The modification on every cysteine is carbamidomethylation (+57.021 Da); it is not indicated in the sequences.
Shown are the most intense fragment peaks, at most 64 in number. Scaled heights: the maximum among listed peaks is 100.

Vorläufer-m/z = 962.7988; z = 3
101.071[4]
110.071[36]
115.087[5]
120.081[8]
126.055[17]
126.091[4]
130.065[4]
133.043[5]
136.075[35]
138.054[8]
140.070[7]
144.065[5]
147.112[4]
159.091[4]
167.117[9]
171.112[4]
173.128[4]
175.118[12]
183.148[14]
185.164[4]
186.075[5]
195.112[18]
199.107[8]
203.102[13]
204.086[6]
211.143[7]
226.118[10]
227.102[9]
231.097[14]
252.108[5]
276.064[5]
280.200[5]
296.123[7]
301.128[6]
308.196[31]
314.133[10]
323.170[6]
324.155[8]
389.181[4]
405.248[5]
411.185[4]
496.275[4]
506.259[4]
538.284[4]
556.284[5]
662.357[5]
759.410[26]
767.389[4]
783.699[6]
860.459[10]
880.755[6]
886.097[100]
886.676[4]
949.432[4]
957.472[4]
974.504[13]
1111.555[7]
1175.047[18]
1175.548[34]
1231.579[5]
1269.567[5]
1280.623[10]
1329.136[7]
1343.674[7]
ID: TEPPLPPESLYCDIYHNTPPQYVR
Confidence: good
Modifications: only the fixed ones
Elemental formula: C131H192N32O40S
Error: +1.8 ppm
Cleavages seen: 9 of 23
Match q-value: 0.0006
Protein: Pyruvate dehydrogenase E1 component subunit alpha (bma-pdha-1.2, A0A0I9N8T4)
Location: 354-377
Protein's organism: Brugia malayi
Observed mass: 2885.375 Da
Order taken from the database: T1-E2, P6-Y15, P20-V23
Explained peaks:
101.071[4] "imm(Q)"
110.071[36] "imm(H)"
115.087[5] "n/a"
120.081[8] "n/a"
126.055[17] "n/a"
126.091[4] "n/a"
130.065[4] "n/a"
133.043[5] "imm(C(cam))"
136.075[35] "imm(Y)"
138.054[8] "n/a"
140.070[7] "n/a"
144.065[5] "n/a"
147.112[4] "n/a"
159.091[4] "n/a"
167.117[9] "n/a"
171.112[4] "n/a"
173.128[4] "n/a"
175.118[12] "y1"
183.148[14] "n/a"
185.164[4] "n/a"
186.075[5] "n/a"
195.112[18] "n/a"
199.107[8] "n/a"
203.102[13] "a2"
204.086[6] "n/a"
211.143[7] "n/a"
226.118[10] "n/a"
227.102[9] "n/a"
231.097[14] "b2"
252.108[5] "n/a"
276.064[5] "n/a"
280.200[5] "n/a"
296.123[7] "PES-18 internal"
301.128[6] "n/a"
308.196[31] "PPL internal"
314.133[10] "PES internal"
323.170[6] "y5-17^2"
324.155[8] "EPP internal"
389.181[4] "PQY internal"
405.248[5] "PPLP internal"
411.185[4] "PPES internal"
496.275[4] "n/a"
506.259[4] "n/a"
538.284[4] "b5"
556.284[5] "y9^2"
662.357[5] "y5"
759.410[26] "y6"
767.389[4] "n/a"
783.699[6] "n/a"
860.459[10] "y7"
880.755[6] "n/a"
886.097[100] "y22^3"
886.676[4] "n/a"
949.432[4] "n/a"
957.472[4] "y8-17"
974.504[13] "y8"
1111.555[7] "y9"
1175.047[18] "y19^2"
1175.548[34] "y19^2 M+1"
1231.579[5] "y20^2"
1269.567[5] "n/a"
1280.623[10] "n/a"
1329.136[7] "n/a"
1343.674[7] "n/a"

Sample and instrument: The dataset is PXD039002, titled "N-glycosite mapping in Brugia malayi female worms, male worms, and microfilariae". Species: Brugia malayi. Worm lysis in SDS/DTT, FASP trypsin digestion, optional Fbs1-GYR N-glycopeptide enrichment, PNGase F deglycosylation in 18O water; nanoLC C18 (Aurora 25 cm) 180 min gradient, Q Exactive, top-10 stepped-energy HCD, technical triplicates. Conditions of this sample: material: microfilariae; time: microfilariae; treatment: PNGase F deglycosylation in 18O water; extract: total tryptic peptides (no enrichment). Enzyme used for proteolysis: trypsin. Fragmentation: HCD; instrument: Q Exactive.